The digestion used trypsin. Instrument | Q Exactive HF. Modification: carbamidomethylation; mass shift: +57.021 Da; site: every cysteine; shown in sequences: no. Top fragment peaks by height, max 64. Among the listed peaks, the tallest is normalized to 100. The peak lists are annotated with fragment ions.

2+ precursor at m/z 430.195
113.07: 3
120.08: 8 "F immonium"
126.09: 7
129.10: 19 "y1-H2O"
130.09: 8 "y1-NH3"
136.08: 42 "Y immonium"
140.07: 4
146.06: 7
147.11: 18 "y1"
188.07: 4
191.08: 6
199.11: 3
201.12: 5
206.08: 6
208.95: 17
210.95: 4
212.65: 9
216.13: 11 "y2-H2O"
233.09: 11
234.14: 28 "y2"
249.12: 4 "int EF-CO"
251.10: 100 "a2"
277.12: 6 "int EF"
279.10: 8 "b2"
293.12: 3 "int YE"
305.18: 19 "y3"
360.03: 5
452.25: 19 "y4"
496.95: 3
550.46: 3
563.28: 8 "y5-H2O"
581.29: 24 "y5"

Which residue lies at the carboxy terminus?
Lysine (K)

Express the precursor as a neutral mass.
M = (m/z − 1.00728) × 2 = 858.375 Da.

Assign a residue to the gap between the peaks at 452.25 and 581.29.
With a residue mass of 129.04, glutamate (E) matches the gap of 129.04.

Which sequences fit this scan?
- DYEFASK (confidence 99%)

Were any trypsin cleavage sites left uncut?
It has none.

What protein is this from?
Leucine--tRNA ligase (leuS, Q8XBN8, Escherichia coli), residues 345 to 351.